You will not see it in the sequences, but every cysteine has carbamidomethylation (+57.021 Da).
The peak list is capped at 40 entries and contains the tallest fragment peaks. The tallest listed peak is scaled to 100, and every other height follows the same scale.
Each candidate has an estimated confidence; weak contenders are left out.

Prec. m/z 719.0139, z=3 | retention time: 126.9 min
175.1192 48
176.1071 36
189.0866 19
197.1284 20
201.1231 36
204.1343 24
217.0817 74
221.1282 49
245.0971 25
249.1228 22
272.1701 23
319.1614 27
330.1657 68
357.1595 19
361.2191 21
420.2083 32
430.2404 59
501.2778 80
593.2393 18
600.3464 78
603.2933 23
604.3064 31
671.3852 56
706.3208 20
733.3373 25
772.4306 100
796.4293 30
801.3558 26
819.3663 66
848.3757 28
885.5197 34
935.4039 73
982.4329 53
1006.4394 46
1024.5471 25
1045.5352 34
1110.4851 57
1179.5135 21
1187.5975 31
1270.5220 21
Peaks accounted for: y1 at 175.1192, int. DT-CO at 189.0866, int. DT at 217.0817, y2 at 272.1701, y4 at 430.2404, y5 at 501.2778, y6 at 600.3464, b5 at 603.2933, y7 at 671.3852, y8 at 772.4306, b7-H2O at 801.3558, b7 at 819.3663, y9 at 885.5197, b8 at 982.4329, y10 at 1045.5352, b9 at 1110.4851, b10 at 1270.5220
Assignment: RSMIDDTYQCLTAVAGTPR
Confidence in the match: 99%
Modified residues: only the fixed ones
Molecular formula: C89H147N27O31S2
Calculated monoisotopic mass: 2154.0198 Da
Precursor error: +0.0 ppm
Protein's organism: Mus musculus
Residues whose order the peaks leave open: R1-D5, D6-T7, G16-T17

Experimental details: The sample comes from Mus musculus. The sample: material: whole brain lysate immunoprecipitate; treatment: anti-Gαo IP, GTPγS; dose: 100 µM nucleotide; extract: gel plug in-gel tryptic digest. The protease used was trypsin. Fragmentation: HCD; instrument: Q Exactive Plus.